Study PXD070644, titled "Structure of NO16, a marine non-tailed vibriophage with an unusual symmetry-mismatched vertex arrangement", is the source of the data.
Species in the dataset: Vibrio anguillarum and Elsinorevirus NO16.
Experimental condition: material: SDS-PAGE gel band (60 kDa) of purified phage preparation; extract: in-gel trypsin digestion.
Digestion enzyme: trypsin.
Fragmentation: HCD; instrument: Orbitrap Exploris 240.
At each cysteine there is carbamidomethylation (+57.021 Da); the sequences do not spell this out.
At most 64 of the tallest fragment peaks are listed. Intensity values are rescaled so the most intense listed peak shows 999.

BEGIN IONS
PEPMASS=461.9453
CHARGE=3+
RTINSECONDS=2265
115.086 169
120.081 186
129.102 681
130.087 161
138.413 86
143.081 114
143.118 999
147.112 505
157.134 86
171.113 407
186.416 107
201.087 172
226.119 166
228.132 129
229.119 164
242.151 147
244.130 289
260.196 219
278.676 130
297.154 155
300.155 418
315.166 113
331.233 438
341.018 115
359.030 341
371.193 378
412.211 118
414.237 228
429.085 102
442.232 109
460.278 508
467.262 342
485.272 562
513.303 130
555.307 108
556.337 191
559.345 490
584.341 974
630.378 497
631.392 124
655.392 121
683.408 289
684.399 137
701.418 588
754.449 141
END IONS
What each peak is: {"147.11": "y1 +K", "260.20": "y2 +L", "331.23": "y3 +A", "460.28": "y4 +E", "559.35": "y5 +V", "630.38": "y6 +A", "701.42": "y7 +A", "171.11": "b2 +GI", "414.24": "b4 +DK", "485.27": "b5 +A", "584.34": "b6 +V", "683.41": "b7 +V", "754.45": "b8 +A", "129.10": "y1-H2O", "130.09": "y1-NH3", "684.40": "y7-NH3", "655.39": "y13-NH3^2+", "467.26": "b5-H2O", "143.12": "a2", "115.09": "int AA-CO", "143.08": "int AA", "201.09": "int EA", "229.12": "int ID", "242.15": "int VAA", "244.13": "int DK", "300.16": "int AVE", "315.17": "int DKA", "371.19": "int AAVE"}
Rank 1: GIDKAVVAAVEALK
Confidence in the match: 0.99
Modifications: none; Precursor mass error: +0.5 ppm; Explained intensity: 81%; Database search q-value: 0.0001; Observed mass: 1382.814 Da